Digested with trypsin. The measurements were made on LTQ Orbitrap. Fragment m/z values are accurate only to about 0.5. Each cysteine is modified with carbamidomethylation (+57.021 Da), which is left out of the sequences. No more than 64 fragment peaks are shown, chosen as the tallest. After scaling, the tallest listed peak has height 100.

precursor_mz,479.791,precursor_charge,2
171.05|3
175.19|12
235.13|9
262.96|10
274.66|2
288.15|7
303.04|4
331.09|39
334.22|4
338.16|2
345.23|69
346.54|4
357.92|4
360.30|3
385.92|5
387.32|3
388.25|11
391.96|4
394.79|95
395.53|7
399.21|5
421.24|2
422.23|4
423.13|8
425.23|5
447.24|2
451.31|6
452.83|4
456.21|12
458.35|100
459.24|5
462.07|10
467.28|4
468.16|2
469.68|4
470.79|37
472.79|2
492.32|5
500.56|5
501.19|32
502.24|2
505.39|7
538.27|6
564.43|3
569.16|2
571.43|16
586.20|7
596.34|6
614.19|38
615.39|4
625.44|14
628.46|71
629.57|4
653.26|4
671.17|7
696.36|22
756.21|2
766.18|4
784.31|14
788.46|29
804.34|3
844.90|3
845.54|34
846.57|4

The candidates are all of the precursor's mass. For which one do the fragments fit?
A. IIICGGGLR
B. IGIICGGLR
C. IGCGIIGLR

C
Matched ions (b and y): 10 for A, 12 for B and 17 for C.

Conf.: 99%
Peaks accounted for: 175.19 y1; 288.15 y2; 345.23 y3; 458.35 y4; 571.43 y5; 628.46 y6; 788.46 y7; 394.79 y7²⁺; 845.54 y8; 423.13 y8²⁺; 171.05 b2; 331.09 b3; 388.25 b4; 501.19 b5; 614.19 b6; 784.31 b8; 596.34 b6-H2O; 653.26 b7-H2O; 470.79 precursor-H2O²⁺; 459.24 y4+i; 502.24 b5+i; 629.57 y6+i; 846.57 y8+i